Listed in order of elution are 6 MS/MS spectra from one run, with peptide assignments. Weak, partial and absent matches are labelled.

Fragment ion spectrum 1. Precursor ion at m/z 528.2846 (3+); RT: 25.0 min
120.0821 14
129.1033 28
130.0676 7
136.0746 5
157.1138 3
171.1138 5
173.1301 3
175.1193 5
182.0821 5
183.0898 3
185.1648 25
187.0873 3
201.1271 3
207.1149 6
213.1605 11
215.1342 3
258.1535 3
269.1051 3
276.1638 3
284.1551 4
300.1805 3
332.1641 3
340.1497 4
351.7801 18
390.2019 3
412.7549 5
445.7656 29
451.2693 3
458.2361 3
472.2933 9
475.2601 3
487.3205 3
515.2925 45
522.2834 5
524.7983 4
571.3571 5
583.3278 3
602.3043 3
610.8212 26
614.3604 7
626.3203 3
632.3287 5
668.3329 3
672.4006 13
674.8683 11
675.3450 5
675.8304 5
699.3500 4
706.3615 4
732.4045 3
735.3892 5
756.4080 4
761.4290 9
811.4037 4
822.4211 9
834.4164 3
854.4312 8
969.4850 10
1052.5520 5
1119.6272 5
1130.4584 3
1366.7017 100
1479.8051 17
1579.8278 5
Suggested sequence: SFKPAYQFVPKDR
Certainty: near certain, 99%
Lower-ranked matches: n/a
Error: +1.0 ppm
From protein: MLP-like protein 28 (E5676_scaffold118G00260, A0A5D3CBV6)
Fragment assignments:
m/z 120.0821: imm F
m/z 136.0746: imm Y
m/z 175.1193: y1
m/z 207.1149: a2
m/z 258.1535: y4^2+
m/z 472.2933: internal FVPK
m/z 515.2925: y4
m/z 522.2834: p-H2O^3+
m/z 602.3043: y10-NH3^2+
m/z 610.8212: y10^2+
m/z 614.3604: y5
m/z 674.8683: y11^2+
m/z 761.4290: y6
m/z 822.4211: b7
m/z 969.4850: b8
m/z 1052.5520: y8

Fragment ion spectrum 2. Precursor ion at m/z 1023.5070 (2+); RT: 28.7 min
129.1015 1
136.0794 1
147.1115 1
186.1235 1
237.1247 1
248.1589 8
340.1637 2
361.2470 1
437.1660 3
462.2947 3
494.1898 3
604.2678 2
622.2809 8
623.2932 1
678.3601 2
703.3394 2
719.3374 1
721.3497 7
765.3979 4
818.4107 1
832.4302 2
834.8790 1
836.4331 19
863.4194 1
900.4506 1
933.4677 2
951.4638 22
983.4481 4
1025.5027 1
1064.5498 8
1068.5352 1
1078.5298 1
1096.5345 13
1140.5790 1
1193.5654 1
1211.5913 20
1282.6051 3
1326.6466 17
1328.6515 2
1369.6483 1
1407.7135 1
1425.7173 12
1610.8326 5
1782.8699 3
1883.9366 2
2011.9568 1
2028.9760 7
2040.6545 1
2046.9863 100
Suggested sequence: YTGDGKVDFLNASSETITK
Certainty: near certain, 99%
Lower-ranked matches: n/a
Error: +2.0 ppm
Fragment assignments:
m/z 129.1015: y1-H2O
m/z 147.1115: y1
m/z 237.1247: a2
m/z 248.1589: y2
m/z 361.2470: y3
m/z 437.1660: b4
m/z 462.2947: y4
m/z 494.1898: b5
m/z 604.2678: b6-H2O
m/z 622.2809: b6
m/z 678.3601: y6
m/z 703.3394: b7-H2O
m/z 719.3374: b14-H2O^2+
m/z 721.3497: b7
m/z 765.3979: y7
m/z 818.4107: y8-H2O
m/z 834.8790: b16-NH3^2+
m/z 836.4331: y8
m/z 933.4677: y9-NH3
m/z 983.4481: b9
m/z 1068.5352: a10
m/z 1078.5298: b10-H2O
m/z 1096.5345: b10
m/z 1193.5654: b11-NH3
m/z 1407.7135: y13-NH3

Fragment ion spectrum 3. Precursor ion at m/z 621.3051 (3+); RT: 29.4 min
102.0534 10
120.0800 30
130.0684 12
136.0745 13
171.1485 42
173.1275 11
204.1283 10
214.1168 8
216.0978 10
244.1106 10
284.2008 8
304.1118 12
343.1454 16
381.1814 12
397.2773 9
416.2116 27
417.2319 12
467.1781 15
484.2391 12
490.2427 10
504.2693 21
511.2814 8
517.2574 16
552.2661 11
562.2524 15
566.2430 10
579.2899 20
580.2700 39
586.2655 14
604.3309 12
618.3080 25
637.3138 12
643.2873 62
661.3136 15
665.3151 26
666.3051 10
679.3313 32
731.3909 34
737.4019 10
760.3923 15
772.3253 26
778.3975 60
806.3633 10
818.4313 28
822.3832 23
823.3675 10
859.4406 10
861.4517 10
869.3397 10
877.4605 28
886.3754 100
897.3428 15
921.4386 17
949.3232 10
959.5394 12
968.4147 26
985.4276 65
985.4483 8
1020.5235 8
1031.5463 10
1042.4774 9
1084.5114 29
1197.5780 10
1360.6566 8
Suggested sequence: VVSSEYLVVNEGTM(ox)YR
Certainty: near certain, 99%
Lower-ranked matches: n/a
Error: +0.4 ppm
From protein: Cysteine proteinase inhibitor 5-like (E5676_scaffold48614G00010, A0A5A7UB42)
Fragment assignments:
m/z 136.0745: imm Y
m/z 171.1485: a2
m/z 214.1168: internal VN
m/z 304.1118: internal SSE
m/z 467.1781: internal SSEY
m/z 484.2391: b5-H2O
m/z 579.2899: y5-CH4SO
m/z 586.2655: y4
m/z 643.2873: y5
m/z 665.3151: b6
m/z 760.3923: b7-H2O
m/z 772.3253: y6
m/z 778.3975: b7
m/z 869.3397: y7-NH3
m/z 877.4605: b8
m/z 886.3754: y7
m/z 921.4386: y8-CH4SO
m/z 968.4147: y8-NH3
m/z 985.4483: y8
m/z 1084.5114: y9
m/z 1360.6566: y11

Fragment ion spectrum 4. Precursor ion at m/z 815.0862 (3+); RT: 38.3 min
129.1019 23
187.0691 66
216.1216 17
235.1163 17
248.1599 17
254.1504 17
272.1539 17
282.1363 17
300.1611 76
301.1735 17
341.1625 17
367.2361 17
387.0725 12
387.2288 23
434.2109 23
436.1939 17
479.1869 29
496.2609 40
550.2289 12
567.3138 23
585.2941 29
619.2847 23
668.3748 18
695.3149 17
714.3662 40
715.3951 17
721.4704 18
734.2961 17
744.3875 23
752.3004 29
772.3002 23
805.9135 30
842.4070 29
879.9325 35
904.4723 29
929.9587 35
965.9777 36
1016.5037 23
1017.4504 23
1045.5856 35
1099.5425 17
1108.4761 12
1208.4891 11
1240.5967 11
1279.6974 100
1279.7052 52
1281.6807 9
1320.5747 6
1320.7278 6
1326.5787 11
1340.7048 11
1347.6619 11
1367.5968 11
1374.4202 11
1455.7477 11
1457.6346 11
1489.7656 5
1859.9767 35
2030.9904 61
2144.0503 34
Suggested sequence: EGLLTATFSEDPHQDINTLLTK
Certainty: very likely, 90%
Lower-ranked matches: n/a
Error: +3.7 ppm
Fragment assignments:
m/z 129.1019: y1-H2O
m/z 187.0691: b2
m/z 248.1599: y2
m/z 300.1611: b3
m/z 479.1869: internal EDPH
m/z 567.3138: b6-H2O
m/z 805.9135: y14^2+
m/z 929.9587: y16^2+
m/z 1045.5856: y9
m/z 1279.6974: y11
m/z 2030.9904: y18
m/z 2144.0503: y19

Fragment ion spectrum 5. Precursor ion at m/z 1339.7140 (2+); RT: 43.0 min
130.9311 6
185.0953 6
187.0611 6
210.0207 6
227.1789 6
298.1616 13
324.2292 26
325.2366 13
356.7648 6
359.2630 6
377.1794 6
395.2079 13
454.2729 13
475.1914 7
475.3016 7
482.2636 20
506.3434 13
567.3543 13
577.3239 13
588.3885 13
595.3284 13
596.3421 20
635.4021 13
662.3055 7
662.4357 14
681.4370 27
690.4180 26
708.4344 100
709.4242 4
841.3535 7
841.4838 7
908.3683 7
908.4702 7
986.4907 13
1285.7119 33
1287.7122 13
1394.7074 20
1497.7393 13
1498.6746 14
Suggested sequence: SPSPLLLPAQDSSTPLSEAEAIDLVK
Certainty: toss-up, 60%
Lower-ranked matches: something unlisted, toss-up, 40%
Fragment assignments:
m/z 185.0953: b2
m/z 324.2292: internal PLL
m/z 359.2630: y3
m/z 482.2636: b5
m/z 577.3239: b6-H2O
m/z 690.4180: b7-H2O
m/z 708.4344: b7
m/z 841.4838: y8-NH3
m/z 1287.7122: y25-NH3^2+
m/z 1394.7074: b14

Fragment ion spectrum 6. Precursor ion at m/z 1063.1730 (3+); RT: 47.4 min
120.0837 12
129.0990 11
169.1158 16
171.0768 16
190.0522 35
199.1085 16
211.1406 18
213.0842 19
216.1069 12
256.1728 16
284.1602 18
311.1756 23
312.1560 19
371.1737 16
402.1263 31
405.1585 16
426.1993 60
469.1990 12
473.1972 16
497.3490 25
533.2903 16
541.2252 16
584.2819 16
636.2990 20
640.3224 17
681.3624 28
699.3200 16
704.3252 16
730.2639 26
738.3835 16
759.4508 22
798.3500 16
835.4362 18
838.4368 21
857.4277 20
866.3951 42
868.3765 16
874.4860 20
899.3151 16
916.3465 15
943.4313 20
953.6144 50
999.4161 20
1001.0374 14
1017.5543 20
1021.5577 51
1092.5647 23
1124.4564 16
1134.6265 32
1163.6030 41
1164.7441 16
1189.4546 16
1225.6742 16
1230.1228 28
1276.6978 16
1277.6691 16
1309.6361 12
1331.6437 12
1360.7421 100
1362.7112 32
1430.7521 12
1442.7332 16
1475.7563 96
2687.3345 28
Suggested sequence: (ac)-M(ox)DPVNDWGNTPLNTVDPEIFDLIEKEK
Certainty: near certain, 99%
Lower-ranked matches: n/a
Error: -3.0 ppm
From protein: Serine hydroxymethyltransferase (E5676_scaffold275G00690, A0A5A7SVK0)
Fragment assignments:
m/z 120.0837: imm F
m/z 190.0522: b1
m/z 312.1560: internal DPV
m/z 402.1263: b3
m/z 426.1993: internal DPVN
m/z 533.2903: y4
m/z 640.3224: internal PLNTVD
m/z 730.2639: b6
m/z 738.3835: y12^2+
m/z 759.4508: y6
m/z 838.4368: y14^2+
m/z 874.4860: y7
m/z 899.3151: b7-NH3
m/z 916.3465: b7
m/z 1021.5577: y8
m/z 1124.4564: b10-CH4SO
m/z 1134.6265: y9
m/z 1360.7421: y11
m/z 1475.7563: y12
m/z 2687.3345: y23

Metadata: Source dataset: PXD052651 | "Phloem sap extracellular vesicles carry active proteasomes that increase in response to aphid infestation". The sample comes from Cucumis melo var. momordica. The study characterises the proteome of extracellular vesicles isolated from melon phloem sap and asks how it changes in response to aphid infestation. Vesicle samples from aphid-infested and non-infested plants were analysed; each run holds two pooled samples, with two runs per condition. Phloem sap EVs purified, processed by automated SP3 on carboxylate magnetic beads, trypsin digested; nanoLC C18 60 min gradient on TripleTOF 6600plus, data-dependent acquisition. The sample: material: phloem sap extracellular vesicles. Peptides were generated by digestion with trypsin. The mass spectrometer used for acquisition was TripleTOF 5600.